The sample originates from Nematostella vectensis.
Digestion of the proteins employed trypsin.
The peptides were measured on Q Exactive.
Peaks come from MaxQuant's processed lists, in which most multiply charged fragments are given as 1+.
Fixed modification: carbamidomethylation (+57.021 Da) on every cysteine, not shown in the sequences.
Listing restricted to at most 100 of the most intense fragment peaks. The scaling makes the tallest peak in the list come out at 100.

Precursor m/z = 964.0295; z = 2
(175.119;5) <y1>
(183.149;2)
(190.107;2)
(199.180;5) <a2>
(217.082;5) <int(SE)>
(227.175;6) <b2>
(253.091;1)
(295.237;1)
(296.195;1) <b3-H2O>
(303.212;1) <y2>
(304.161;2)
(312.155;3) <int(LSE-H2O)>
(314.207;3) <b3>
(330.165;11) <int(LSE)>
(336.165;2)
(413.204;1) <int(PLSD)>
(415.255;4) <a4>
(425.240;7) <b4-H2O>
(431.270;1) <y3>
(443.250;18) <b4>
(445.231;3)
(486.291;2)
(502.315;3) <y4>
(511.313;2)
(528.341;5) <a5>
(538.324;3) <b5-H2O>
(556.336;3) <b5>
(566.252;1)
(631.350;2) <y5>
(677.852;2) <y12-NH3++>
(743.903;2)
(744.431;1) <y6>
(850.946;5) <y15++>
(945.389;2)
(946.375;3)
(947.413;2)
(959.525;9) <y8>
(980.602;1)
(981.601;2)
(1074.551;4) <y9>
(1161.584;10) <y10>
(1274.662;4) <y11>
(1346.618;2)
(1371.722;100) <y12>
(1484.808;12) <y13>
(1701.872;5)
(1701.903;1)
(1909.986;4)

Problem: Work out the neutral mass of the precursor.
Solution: Subtract 1.00728 from the m/z and multiply the result by 2: 1926.044 Da.

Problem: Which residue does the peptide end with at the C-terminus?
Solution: Arginine, i.e. R.

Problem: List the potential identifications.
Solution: ILSELPLSDSQLEAQKR (confident)

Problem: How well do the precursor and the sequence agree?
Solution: Error in ppm: +1.2 (calculated m/z 964.0284).